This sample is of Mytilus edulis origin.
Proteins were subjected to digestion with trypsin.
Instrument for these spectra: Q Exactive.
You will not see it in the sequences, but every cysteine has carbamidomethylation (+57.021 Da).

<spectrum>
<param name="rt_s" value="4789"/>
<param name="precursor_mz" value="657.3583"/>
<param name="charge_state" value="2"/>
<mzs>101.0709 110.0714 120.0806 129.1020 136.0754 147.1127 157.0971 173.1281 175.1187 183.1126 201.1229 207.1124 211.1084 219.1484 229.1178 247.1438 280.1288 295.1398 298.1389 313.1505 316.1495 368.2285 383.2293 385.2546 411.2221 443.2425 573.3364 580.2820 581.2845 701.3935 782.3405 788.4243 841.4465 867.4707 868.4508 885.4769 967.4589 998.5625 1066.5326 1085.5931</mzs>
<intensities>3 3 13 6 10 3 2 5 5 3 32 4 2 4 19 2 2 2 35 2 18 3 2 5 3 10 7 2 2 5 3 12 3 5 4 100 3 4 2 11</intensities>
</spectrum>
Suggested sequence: DLSLPSQSTPIR - almost certain, 99%
Modifications: none
Calculated mass: 1312.6987 Da
Bond coverage: 8 of 11
Taxon: Mytilus edulis
Order not fixed by the main ion series: D1-L2, S8-T9, P10-I11
Peak identities: imm. Q at 101.0709 | y1 at 175.1187 | a2 at 201.1229 | b2-H2O at 211.1084 | b2 at 229.1178 | int PSQ-H2O at 295.1398 | b3-H2O at 298.1389 | int PSQ at 313.1505 | b3 at 316.1495 | y3-NH3 at 368.2285 | y3 at 385.2546 | b4-H2O at 411.2221 | y8 2+ at 443.2425 | y5 at 573.3364 | y6 at 701.3935 | y7 at 788.4243 | y8-H2O at 867.4707 | y8-NH3 at 868.4508 | y8 at 885.4769 | y9 at 998.5625 | y10 at 1085.5931